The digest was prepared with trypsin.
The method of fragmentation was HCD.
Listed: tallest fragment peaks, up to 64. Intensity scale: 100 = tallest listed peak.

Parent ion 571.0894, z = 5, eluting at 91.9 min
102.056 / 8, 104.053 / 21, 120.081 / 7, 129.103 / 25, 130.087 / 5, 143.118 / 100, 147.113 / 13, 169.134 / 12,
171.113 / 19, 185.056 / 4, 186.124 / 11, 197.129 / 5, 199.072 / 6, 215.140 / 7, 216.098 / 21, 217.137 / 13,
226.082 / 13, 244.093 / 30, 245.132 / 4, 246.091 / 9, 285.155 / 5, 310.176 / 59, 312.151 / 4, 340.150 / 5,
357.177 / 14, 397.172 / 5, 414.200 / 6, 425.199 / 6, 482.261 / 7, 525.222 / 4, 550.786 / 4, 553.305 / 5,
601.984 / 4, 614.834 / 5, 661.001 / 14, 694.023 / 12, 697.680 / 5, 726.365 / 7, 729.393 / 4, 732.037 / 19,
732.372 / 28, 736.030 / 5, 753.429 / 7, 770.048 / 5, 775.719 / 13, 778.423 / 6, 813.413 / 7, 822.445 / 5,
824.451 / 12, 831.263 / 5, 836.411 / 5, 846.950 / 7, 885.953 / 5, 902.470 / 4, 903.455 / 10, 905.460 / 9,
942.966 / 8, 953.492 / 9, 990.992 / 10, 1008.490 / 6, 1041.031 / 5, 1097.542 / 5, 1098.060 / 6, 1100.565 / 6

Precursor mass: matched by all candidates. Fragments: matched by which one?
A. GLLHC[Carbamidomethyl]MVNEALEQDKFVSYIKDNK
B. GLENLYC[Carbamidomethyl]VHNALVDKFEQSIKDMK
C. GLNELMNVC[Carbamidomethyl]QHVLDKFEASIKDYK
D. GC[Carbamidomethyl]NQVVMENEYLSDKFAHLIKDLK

Best fit: C
Matched b and y ions per candidate: 2 for A, 5 for B, 19 for C and 2 for D.

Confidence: almost certain, 99%
Labelled peaks: 102.06 imm E; 104.05 imm M; 120.08 imm F; 129.10 y1-H2O; 130.09 y1-NH3; 143.12 a2; 147.11 y1; 171.11 b2; 216.10 int. NE-CO; 217.14 int. LM-CO; 226.08 int. NE-H2O; 244.09 int. NE; 245.13 int. LM; 246.09 int. MN; 285.16 b3; 310.18 y2; 357.18 int. LNE; 397.17 b4-NH3; 414.20 b4; 425.20 y3; 525.22 int. VC[Carbamidomethyl]QH; 550.79 y9²⁺; 614.83 y10²⁺; 661.00 y16³⁺; 694.02 y17³⁺; 732.04 y18³⁺; 732.37 y18³⁺ iso1; 775.72 y19³⁺; 778.42 y13²⁺; 813.41 y20³⁺; 824.45 y7; 846.95 y14²⁺; 902.47 y15-NH3²⁺; 953.49 y8; 990.99 y16²⁺; 1100.57 y9